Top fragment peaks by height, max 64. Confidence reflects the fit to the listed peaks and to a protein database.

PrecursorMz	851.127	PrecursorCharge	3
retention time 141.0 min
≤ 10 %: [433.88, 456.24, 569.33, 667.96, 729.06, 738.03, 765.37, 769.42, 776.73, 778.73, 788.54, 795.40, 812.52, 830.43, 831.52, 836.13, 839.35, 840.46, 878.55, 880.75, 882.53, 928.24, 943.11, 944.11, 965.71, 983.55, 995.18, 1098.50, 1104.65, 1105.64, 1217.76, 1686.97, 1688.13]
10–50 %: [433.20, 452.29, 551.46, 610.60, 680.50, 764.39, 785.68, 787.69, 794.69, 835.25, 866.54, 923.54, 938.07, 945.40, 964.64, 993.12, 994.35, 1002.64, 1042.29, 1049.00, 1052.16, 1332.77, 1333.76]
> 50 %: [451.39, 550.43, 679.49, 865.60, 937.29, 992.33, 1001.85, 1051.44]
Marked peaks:
y1: 451.39
y1 13C: 452.29
b5: 456.24
y2: 550.43
y2 13C: 551.46
b6: 569.33
y8²⁺: 610.60
y9²⁺: 667.96
y3: 679.49
y3 13C: 680.50
b8-NH3: 764.39
b8-NH3 13C: 765.37
b15-H2O²⁺: 785.68
b15²⁺: 794.69
b16-H2O²⁺: 835.25
y4: 865.60
y4 13C: 866.54
b17-H2O²⁺: 928.24
b17²⁺: 937.29
y5: 964.64
y5 13C: 965.71
y14²⁺: 992.33
b18²⁺: 1001.85
b19-H2O²⁺: 1042.29
y15²⁺: 1049.00
b19²⁺: 1051.44
b11: 1217.76
b12: 1332.77
b12 13C: 1333.76
b16: 1686.97
Peptide: IDGAVIPDHWLDPSAVWEVK[+304.2071], 0.99
Calculated mass: 2550.3443 Da
Explained intensity: 75%
Cleavages seen: 9 of 19
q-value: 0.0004

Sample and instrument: This one is from Homo sapiens. Sample conditions: strain: Ramos; material: cells. Protease used: trypsin. Fragmentation used: CID. Fragment masses are of low resolution, good to about 0.5 m/z.